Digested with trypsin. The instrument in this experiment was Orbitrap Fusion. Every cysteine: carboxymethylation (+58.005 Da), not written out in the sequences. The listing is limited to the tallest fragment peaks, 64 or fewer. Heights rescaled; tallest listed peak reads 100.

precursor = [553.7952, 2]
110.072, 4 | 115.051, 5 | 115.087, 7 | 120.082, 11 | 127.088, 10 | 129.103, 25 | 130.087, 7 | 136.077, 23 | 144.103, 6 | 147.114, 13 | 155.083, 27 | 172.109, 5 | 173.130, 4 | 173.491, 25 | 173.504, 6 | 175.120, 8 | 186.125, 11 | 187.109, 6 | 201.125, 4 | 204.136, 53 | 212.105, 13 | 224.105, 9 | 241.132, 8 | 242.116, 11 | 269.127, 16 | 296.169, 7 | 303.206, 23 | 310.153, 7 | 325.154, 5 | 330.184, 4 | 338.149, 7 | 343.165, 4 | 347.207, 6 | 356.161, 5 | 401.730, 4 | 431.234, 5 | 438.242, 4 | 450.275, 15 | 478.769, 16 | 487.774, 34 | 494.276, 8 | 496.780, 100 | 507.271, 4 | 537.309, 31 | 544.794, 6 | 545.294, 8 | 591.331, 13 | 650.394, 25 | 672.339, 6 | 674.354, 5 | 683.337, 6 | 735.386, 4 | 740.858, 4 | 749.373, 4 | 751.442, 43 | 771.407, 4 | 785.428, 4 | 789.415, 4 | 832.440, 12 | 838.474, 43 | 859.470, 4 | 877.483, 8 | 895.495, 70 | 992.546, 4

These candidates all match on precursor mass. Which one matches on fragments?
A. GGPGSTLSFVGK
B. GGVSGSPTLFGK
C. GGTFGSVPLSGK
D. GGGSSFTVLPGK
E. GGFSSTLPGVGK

The answer is GGPGSTLSFVGK, option A. Matched ions (b and y): 15 for A, 5 for B, 5 for C, 5 for D and 6 for E.

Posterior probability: 0.99
Peak annotations: y(10) 2+ at 496.780, y(9) at 895.495, y(2) at 204.136, y(8) at 838.474, y(7) at 751.442, y(10)-H2O 2+ at 487.774, y(5) at 537.309, internal-GP at 155.083, y(6) at 650.394, y(1)-H2O at 129.103, y(3) at 303.206, b(4) at 269.127, y(4) at 450.275, y(1) at 147.114, b(3) at 212.105, immonium F at 120.082, y(2)-H2O at 186.125, internal-PGS at 242.116, internal-GP-CO at 127.088, internal-PGS-H2O at 224.105, y(9)-H2O at 877.483, precursor-H2O 2+ isotope at 545.294, a(4) at 241.132, b(5)-H2O at 338.149, y(1)-NH3 at 130.087, y(2)-NH3 at 187.109, precursor-H2O 2+ at 544.794, b(5) at 356.161, b(2) at 115.051, internal-PGST at 343.165, y(10) at 992.546, internal-LS at 201.125, internal-LS-CO at 173.130